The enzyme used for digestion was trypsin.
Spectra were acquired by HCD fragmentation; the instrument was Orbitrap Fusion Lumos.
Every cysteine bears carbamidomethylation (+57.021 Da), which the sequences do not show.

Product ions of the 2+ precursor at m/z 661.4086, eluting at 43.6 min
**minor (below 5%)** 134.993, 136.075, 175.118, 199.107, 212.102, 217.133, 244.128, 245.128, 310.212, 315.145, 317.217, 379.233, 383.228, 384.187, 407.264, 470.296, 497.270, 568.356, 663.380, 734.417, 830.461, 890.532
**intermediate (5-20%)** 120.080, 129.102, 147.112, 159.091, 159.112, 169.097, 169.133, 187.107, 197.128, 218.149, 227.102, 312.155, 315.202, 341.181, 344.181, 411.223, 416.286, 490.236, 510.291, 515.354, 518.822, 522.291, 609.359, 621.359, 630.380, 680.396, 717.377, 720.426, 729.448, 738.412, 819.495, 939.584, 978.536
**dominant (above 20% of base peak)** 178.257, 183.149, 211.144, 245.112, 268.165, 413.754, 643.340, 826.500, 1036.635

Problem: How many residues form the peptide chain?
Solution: It has 13 residues.

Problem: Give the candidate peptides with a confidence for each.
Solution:
#1 VSVPLPVDVVVAK (confidence 99%)

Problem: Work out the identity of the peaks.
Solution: y1 147.11, y2 218.15, y3 317.22, y4 416.29, y5 515.35, y6 630.38, y7 729.45, y8 826.50, y8^2 413.75, y9 939.58, y9^2 470.30, y10 1036.64, y10^2 518.82, y11^2 568.36, b2 187.11, b4 383.23, y1-18 129.10, b2-18 169.10, b3-18 268.17, a2 159.11, int VP-28 169.13, int PL-28 183.15, int VP 197.13, int PL 211.14, int VPL 310.21, int PVD 312.16, int VPLP 407.26, int PVDV 411.22, int PVDVV 510.29, int PLPVD 522.29, int PVDVVV 609.36, int PLPVDV 621.36

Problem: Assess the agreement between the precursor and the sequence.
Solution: Error +0.7 ppm vs. calculated m/z 661.4081.

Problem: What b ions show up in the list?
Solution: b2 and b4.

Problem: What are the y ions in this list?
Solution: y1, y2, y3, y4, y5, y6, y7, y8, y9, y10 and y11.